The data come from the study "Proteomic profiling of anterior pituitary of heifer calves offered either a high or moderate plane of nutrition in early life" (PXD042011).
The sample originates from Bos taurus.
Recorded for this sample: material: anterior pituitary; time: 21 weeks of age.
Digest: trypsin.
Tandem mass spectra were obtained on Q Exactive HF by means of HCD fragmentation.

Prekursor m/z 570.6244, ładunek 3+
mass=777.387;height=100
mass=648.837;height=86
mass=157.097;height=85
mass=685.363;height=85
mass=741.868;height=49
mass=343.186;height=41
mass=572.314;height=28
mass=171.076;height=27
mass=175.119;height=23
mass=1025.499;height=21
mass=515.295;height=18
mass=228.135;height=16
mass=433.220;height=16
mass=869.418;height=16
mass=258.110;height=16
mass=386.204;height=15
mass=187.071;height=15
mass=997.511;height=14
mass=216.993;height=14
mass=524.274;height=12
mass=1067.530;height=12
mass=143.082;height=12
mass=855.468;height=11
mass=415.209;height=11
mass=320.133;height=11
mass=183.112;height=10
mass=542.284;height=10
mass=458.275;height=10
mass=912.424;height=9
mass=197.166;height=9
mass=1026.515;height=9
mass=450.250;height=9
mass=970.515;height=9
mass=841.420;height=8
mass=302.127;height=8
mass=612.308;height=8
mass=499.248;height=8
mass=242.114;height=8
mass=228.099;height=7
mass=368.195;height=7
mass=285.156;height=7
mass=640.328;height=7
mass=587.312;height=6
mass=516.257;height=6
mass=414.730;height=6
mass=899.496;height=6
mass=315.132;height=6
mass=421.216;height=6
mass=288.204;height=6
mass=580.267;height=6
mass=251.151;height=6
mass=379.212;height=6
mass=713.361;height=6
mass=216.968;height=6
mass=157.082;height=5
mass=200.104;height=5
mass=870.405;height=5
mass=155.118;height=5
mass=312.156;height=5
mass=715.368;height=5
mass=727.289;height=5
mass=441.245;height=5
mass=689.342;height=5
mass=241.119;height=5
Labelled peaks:
internal-P(+15.99)G-CO: 143.082
b2: 157.097
internal-P(+15.99)G: 171.076
y1: 175.119
internal-GE: 187.071
internal-P(+15.99)GG: 228.099
b3: 228.135
internal-AGE: 258.110
b4: 285.156
y2: 288.204
y7(2+): 343.186
y4-NH3: 441.245
y4: 458.275
y5: 515.295
y6: 572.314
internal-P(+15.99)GRDGL: 612.308
y13-NH3(2+): 640.328
y13(2+): 648.837
y7: 685.363
y14(2+): 713.361
y15(2+): 741.868
y16(2+): 777.387
y9: 855.468
b10: 912.424
a11: 997.511
b11: 1025.499
Candidates, best first:
1. GVAGEP(+15.99)GRDGLP(+15.99)GGP(+15.99)GLR (70%)
2. other (30%)